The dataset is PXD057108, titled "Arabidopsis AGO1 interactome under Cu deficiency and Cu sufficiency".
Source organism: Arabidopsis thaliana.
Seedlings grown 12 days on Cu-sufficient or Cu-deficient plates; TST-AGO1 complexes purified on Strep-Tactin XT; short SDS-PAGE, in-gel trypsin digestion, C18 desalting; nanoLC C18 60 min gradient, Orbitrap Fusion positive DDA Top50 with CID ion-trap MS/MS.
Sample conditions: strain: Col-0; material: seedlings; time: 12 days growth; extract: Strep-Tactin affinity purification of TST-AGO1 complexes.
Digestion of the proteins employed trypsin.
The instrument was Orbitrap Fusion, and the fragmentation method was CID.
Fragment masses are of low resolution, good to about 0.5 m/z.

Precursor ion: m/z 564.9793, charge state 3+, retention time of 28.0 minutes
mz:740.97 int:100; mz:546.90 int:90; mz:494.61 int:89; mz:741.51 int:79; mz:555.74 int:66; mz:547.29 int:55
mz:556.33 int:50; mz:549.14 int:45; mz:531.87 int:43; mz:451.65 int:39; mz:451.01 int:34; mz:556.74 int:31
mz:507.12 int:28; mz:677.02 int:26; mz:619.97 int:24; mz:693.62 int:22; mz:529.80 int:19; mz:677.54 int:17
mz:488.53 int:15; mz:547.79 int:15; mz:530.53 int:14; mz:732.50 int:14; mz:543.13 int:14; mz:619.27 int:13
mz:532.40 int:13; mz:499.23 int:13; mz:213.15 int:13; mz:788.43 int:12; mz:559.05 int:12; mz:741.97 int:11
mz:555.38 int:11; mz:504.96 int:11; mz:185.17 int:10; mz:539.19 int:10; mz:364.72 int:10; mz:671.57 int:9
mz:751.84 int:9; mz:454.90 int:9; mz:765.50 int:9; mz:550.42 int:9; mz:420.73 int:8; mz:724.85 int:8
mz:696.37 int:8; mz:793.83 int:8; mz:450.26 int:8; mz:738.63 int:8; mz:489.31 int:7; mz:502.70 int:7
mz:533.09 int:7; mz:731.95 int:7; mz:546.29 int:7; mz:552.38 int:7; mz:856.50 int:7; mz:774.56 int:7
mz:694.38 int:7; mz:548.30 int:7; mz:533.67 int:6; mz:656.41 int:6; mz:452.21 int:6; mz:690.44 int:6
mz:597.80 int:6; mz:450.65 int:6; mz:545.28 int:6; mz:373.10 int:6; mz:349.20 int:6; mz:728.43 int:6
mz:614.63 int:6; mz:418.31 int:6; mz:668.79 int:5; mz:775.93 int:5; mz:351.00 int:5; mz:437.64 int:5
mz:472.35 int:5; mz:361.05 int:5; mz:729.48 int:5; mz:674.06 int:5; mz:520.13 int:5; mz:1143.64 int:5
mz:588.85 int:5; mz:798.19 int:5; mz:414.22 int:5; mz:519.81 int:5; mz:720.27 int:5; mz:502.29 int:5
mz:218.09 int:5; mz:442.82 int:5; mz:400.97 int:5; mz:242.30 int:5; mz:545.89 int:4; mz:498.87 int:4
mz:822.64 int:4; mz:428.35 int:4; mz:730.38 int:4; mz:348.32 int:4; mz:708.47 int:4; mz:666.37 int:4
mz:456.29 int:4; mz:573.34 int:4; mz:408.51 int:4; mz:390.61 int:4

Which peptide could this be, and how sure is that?
VIKDSKEAEQFTVAK (firm)

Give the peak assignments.
a(2) (185.17) | b(2) (213.15) | y(2) (218.09) | y(4) (418.31) | y(12)^3+ (451.65) | b(4) (456.29) | y(13)^3+ (494.61) | b(5) (543.13) | b(10)-18^2+ (555.74) | parent-18^3+ (559.05) | y(11)^2+ (619.27) | b(6) (671.57) | y(12)^2+ (677.02) | y(6) (693.62) | y(13)^2+ (740.97) | y(14)-18^2+ (788.43)

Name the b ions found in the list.
b2, b4, b5 and b6.

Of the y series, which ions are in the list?
y2, y4, y6, y11, y12 and y13.